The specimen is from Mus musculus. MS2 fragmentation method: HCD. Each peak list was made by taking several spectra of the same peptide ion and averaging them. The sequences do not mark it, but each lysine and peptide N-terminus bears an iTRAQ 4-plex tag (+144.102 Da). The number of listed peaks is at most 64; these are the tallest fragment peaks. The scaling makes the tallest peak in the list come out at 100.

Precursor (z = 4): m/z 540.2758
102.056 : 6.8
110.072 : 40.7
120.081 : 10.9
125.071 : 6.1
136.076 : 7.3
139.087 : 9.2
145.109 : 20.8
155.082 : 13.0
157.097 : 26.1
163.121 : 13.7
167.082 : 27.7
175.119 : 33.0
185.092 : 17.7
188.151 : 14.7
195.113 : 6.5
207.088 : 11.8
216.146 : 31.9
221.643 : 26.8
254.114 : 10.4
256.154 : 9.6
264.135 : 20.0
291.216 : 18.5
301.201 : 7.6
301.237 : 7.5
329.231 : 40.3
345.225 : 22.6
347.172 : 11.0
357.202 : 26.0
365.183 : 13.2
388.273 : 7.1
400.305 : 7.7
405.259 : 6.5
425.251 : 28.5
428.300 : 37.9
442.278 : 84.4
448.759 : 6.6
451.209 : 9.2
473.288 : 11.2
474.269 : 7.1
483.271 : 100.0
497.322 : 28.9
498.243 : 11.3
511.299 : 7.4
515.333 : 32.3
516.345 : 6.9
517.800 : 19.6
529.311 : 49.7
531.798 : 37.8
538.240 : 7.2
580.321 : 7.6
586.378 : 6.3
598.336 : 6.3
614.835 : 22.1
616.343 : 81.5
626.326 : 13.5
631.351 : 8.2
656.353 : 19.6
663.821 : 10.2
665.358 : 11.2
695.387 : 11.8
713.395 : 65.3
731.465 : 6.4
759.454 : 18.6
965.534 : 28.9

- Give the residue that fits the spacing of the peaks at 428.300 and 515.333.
  The gap amounts to 87.033; the matching residue is serine (S) at residue mass 87.032.

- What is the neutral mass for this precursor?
  Neutral mass = 4 × (m/z − 1.00728) = 2157.074 Da.

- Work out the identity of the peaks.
  110.072 immonium H, 120.081 immonium F, 145.109 whole tag, 155.082 int PG, 157.097 int SP-CO, 167.082 int SP-H2O, 175.119 y1, 185.092 int SP, 188.151 a1, 195.113 int PP, 216.146 b1, 221.643 y4++, 256.154 y5-H2O++, 301.237 a2, 329.231 b2, 345.225 y3, 357.202 y7++, 400.305 a3, 425.251 y4-NH3, 428.300 b3, 442.278 y4, 448.759 b7++, 483.271 b8-H3PO4++, 497.322 b4-H2O, 511.299 y5-H2O, 515.333 b4, 516.345 b4 M+1, 529.311 y5, 531.798 b9-H3PO4++, 580.321 b10-H3PO4++, 598.336 y6-H2O, 616.343 y6, 663.821 b11-H2O++, 695.387 y7-H2O, 713.395 y7, 731.465 a6, 759.454 b6, 965.534 b8-H3PO4

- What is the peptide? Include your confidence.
  AIVSPFHS(+79.97)PPSTPSSPGIR
Probability: 0.98

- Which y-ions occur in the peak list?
  y1, y3, y4, y5, y6 and y7.

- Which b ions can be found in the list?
  b1, b2, b3, b4, b6 and b7.

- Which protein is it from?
  CapZ-interacting protein (Rcsd1, Q3UZA1), residues 113 to 131.